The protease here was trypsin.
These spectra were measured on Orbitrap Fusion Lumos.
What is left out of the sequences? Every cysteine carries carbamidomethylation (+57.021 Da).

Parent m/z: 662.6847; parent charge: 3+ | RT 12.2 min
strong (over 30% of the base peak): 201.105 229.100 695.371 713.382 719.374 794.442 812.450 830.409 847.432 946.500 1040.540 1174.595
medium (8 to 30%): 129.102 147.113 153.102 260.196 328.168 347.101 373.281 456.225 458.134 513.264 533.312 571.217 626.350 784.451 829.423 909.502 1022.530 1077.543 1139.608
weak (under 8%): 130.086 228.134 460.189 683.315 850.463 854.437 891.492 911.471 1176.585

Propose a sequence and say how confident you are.
KEGPTLSVPMVQGECLLK
Posterior probability: 99%

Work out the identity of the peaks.
b8	812.450
y10	1174.595
y6	719.374
y8	946.500
y7	847.432
y7-NH3	830.409
b10	1040.540
b7-H2O	695.371
b7	713.382
internal-PM	229.100
internal-PM-CO	201.105
b8-H2O	794.442
y9	1077.543
y7-H2O	829.423
b6	626.350
y4	533.312
internal-VPM	328.168
a8	784.451
y1	147.113
internal-GEC	347.101
y2	260.196
y1-H2O	129.102
b5	513.264
b11	1139.608
b9	909.502
internal-PMVQ	456.225
y3	373.281
b10-H2O	1022.530
b17-H2O++	911.471
internal-GECL	460.189
y1-NH3	130.086
b9-H2O	891.492
internal-VQ	228.134

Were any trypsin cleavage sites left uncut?
1 found, after K1.

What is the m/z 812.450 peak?
At m/z 812.450: b8, corresponding to the first 8 residues (KEGPTLSV), charge 1+.

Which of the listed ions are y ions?
y1, y2, y3, y4, y6, y7, y8, y9 and y10.

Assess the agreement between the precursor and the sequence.
Theory gives m/z 662.6848; the error is then -0.2 ppm.